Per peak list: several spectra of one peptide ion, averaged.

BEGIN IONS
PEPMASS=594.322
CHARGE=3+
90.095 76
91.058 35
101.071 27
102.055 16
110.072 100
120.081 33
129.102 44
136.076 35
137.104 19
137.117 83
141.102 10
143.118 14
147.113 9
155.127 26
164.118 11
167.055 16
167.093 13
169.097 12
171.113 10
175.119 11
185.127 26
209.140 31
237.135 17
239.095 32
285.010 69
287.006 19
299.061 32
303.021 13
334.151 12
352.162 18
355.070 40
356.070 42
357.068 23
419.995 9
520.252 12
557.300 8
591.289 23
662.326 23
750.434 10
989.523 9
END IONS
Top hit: HVDPAAAIQQGK[Label:13C(6)15N(2)]VESSK[Label:13C(6)15N(2)]
Posterior probability: 0.99
Competing matches: n/a
Mods: a heavy SILAC label on K12 and a heavy SILAC label on K17 | Elemental formula: C63[13C]12H125N19[15N]4O26 | Intensity explained: 39% | Bond coverage: 8 of 16 | Protein: Fumarate reductase iron-sulfur subunit (frdB, P0AC47) | Species: Escherichia coli | Order not shown by the fragments: H1-V2, P4-A5, I8-Q10, G11-K12, V13-S16
Interpreted peaks: immonium Q (101.071) | immonium E (102.055) | immonium H (110.072) | y1-H2O+ (137.117) | y1+ (155.127) | a2+ (209.140) | b2+ (237.135) | b3-H2O+ (334.151) | b3+ (352.162) | b5+ (520.252) | y5+ (557.300) | b6+ (591.289) | b7+ (662.326) | y7+ (750.434) | y9-NH3+ (989.523)

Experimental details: The sample was taken from Escherichia coli. Precursor fragmentation: HCD.